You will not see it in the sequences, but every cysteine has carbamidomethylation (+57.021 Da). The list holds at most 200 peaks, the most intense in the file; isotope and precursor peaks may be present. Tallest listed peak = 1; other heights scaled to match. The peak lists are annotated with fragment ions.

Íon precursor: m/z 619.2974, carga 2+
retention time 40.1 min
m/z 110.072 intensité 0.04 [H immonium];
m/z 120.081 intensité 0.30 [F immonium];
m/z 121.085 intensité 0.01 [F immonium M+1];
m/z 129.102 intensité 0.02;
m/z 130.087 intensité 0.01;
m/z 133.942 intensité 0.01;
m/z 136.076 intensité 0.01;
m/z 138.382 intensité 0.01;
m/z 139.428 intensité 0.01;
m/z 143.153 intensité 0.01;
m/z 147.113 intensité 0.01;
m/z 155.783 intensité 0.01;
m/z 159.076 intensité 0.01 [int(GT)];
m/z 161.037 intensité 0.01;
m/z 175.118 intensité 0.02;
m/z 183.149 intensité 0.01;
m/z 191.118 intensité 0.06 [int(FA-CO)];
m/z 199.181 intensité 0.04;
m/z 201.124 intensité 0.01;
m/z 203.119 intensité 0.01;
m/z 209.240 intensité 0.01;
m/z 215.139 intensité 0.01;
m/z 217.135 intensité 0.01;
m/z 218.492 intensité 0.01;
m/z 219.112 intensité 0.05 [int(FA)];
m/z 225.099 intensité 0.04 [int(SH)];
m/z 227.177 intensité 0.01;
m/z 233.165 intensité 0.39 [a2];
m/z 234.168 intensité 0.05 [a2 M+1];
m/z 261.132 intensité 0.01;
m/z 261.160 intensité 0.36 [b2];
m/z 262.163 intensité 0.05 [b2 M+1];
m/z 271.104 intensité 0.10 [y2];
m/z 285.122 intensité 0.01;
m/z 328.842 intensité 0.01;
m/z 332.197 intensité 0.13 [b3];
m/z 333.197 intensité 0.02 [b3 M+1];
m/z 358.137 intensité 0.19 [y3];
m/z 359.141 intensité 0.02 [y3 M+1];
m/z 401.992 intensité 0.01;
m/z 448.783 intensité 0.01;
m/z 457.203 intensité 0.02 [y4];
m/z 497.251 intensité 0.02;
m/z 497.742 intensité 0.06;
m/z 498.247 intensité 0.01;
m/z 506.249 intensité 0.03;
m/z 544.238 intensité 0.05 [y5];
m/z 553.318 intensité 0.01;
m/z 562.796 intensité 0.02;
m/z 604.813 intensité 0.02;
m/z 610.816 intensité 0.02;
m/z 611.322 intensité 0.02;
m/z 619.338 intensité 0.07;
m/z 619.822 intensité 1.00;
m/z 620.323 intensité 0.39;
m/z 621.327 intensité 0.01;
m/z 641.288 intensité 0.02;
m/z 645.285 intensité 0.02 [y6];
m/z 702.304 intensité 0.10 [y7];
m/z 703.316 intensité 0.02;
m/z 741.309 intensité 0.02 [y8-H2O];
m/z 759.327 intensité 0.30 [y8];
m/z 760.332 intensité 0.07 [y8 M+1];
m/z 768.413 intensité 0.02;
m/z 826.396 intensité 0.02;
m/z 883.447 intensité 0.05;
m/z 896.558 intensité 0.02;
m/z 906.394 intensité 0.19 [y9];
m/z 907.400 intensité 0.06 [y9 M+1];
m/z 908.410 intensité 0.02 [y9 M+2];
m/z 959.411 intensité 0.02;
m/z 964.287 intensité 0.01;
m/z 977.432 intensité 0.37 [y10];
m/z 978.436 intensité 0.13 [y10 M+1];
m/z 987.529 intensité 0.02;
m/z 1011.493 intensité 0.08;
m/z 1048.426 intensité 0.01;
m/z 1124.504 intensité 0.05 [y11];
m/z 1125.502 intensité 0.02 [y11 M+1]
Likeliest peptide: LFAFGGTSVSHD
Confidence: secure, 99%
Mods: none
Chemical formula: C56H80N14O18
Theoretical neutral mass: 1236.5775 Da
Mass error: +2.2 ppm
Bond coverage: 10 of 11
From protein: Ectoderm-neural cortex protein 1 (ENC1, O14682)
Taxon: Homo sapiens
Observed mass: 1236.580 Da
Residues whose order the peaks leave open: H11-D12

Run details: The sample under study is from Homo sapiens. Fragmented using HCD.